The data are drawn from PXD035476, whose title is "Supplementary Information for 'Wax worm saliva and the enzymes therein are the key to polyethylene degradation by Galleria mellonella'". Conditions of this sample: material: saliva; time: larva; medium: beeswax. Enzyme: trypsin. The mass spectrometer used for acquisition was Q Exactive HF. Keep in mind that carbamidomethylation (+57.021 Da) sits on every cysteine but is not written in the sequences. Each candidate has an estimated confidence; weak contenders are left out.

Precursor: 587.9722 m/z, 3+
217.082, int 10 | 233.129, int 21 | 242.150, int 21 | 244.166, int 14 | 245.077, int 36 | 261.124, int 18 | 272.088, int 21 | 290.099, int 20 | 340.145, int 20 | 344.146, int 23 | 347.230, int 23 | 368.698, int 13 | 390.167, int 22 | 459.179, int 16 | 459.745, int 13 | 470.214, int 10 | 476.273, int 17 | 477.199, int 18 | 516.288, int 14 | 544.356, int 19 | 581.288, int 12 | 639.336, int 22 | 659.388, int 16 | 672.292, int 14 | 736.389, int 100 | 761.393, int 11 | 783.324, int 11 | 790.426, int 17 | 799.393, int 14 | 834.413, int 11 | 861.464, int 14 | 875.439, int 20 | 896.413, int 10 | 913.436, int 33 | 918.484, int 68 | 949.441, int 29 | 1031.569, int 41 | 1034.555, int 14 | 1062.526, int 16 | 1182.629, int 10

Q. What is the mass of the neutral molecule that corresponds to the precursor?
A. That works out to 1760.895 Da: (m/z − 1.00728) × 3.

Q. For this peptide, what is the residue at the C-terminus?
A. K = lysine.

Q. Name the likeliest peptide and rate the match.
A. LQMAHFANIPYESLK (85%); alternatively IQMAHFANIPYESLK (15%)
These differ only by I and L, which have the same mass.

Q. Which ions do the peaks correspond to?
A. 347.23: y3; 476.27: y4; 639.34: y5; 736.39: y6; 368.70: y6^2; 1034.56: y9; 242.15: b2; 581.29: b5; 799.39: b7; 913.44: b8; 896.41: b8-NH3; 340.15: internal MAH; 390.17: internal PYE; 470.21: internal HFAN; 477.20: internal PYES

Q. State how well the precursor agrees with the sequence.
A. Computed m/z 587.9713, giving +1.6 ppm error.